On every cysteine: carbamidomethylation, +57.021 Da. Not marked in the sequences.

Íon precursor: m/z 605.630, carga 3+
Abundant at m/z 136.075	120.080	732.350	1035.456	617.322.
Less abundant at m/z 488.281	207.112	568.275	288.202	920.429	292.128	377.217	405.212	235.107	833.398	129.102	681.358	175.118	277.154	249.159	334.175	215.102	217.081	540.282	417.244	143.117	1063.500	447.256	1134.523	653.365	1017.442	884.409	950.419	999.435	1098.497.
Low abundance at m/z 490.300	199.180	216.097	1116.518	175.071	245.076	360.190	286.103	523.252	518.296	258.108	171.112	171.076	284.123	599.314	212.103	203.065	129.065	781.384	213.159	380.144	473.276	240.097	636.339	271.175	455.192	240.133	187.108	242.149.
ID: YAGIYIVDSTDEAEIR
ID confidence: very high
Mods: none | Theoretical neutral mass: 1813.8734 Da | Cleavages seen: 14 of 15 | Organism: Nitrososphaera viennensis | Measured neutral mass: 1813.868 Da | Residues the ladder does not order: Y1-A2
What each peak is: internal AG at 129.065; immonium Y at 136.075; internal GI-CO at 143.117; internal GI at 171.112; internal DS-CO at 175.071; y1 at 175.118; internal VD-CO at 187.108; internal DS at 203.065; a2 at 207.112; internal IV at 213.159; internal VD at 215.102; internal TD at 217.081; b2 at 235.107; internal AGI at 242.149; internal DE at 245.076; internal IY-CO at 249.159; y2-NH3 at 271.175; internal IY at 277.154; y2 at 288.202; b3 at 292.128; internal GIY at 334.175; a4 at 377.217; b4 at 405.212; y3 at 417.244; internal GIYI at 447.256; y4 at 488.281; a5 at 540.282; b5 at 568.275; y5-H2O at 599.314; y5 at 617.322; a6 at 653.365; b6 at 681.358; y6 at 732.350; y7 at 833.398; y8 at 920.429; y9-H2O at 1017.442; y9 at 1035.456; y10-H2O at 1116.518; y10 at 1134.523

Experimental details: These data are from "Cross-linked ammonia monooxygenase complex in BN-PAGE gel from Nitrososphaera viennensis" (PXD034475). The biological material was derived from Nitrososphaera viennensis EN76. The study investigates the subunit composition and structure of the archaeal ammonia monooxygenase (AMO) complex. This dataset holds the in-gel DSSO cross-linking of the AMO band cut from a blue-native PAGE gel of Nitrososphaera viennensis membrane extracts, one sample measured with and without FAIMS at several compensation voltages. Recorded for this sample: strain: EN76; material: membrane protein complex (ammonia monooxygenase band); treatment: DSSO cross-linking; medium: freshwater medium with ammonium chloride and pyruvate, continuous culture; extract: DDM membrane extract, BN-PAGE band 7. The digestion used trypsin. Instrument: Q Exactive HF (fragmentation by HCD).